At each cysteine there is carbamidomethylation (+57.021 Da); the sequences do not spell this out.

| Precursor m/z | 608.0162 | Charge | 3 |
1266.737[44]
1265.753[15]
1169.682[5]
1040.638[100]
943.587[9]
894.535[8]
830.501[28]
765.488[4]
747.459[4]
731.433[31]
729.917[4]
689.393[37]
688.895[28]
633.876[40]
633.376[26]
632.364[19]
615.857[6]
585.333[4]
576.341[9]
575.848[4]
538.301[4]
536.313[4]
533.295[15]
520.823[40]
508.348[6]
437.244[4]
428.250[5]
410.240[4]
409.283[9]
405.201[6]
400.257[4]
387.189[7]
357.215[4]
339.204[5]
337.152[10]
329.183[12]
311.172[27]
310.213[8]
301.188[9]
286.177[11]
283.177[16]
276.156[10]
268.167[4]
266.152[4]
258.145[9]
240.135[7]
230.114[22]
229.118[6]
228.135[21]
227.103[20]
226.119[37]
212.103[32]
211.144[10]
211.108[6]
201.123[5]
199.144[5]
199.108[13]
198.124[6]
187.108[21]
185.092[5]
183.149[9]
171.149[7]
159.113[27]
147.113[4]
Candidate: AASVVQPQ[Deamidated]PLVVVKEEK
Certainty: 0.99
Elemental formula: C82H140N20O26
Precursor error: +1.1 ppm
Cleavages seen: 14 of 16
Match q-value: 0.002
Protein match: Bromodomain-containing protein 4 (BRD4, O60885)
Organism: Homo sapiens
Precursor neutral mass: 1821.027 Da
Order not shown by the fragments: A1-S3
Ions assigned: 147.113 is y1 | 276.156 is y2 | 405.201 is y3 | 533.295 is y4 | 632.364 is y5 | 731.433 is y6 | 830.501 is y7 | 943.587 is y8 | 1040.638 is y9 | 520.823 is y9++ | 1169.682 is y10 | 1266.737 is y11 | 633.876 is y11++ | 230.114 is b3 | 329.183 is b4 | 428.250 is b5 | 258.145 is y2-H2O | 387.189 is y3-H2O | 357.215 is y6-H2O++ | 576.341 is y10-H2O++ | 688.895 is y12-H2O++ | 689.393 is y12-NH3++ | 212.103 is b3-H2O | 311.172 is b4-H2O | 410.240 is b5-H2O | 538.301 is b6-H2O | 301.188 is a4 | 400.257 is a5 | 159.113 is int. SV-CO | 171.149 is int. VV-CO | 183.149 is int. PL-CO | 187.108 is int. SV | 198.124 is int. QP-CO | 199.108 is int. PQ[Deamidated]-CO | 199.144 is int. VV | 211.144 is int. PL | 226.119 is int. QP | 227.103 is int. PQ[Deamidated] | 228.135 is int. VQ | 268.167 is int. SVV-H2O | 286.177 is int. SVV | 310.213 is int. PLV | 409.283 is int. PLVV | 437.244 is int. PQ[Deamidated]PL | 508.348 is int. PLVVV | 536.313 is int. PQ[Deamidated]PLV

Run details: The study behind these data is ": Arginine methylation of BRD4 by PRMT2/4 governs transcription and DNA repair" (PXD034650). Sample origin: Homo sapiens. Experimental condition: strain: HEK293T; material: Myc-BRD4 immunoprecipitate gel band; genotype: overexpression of Myc-BRD4. Enzymatic digestion was performed using trypsin. Fragmentation: HCD; instrument: Orbitrap Fusion Lumos.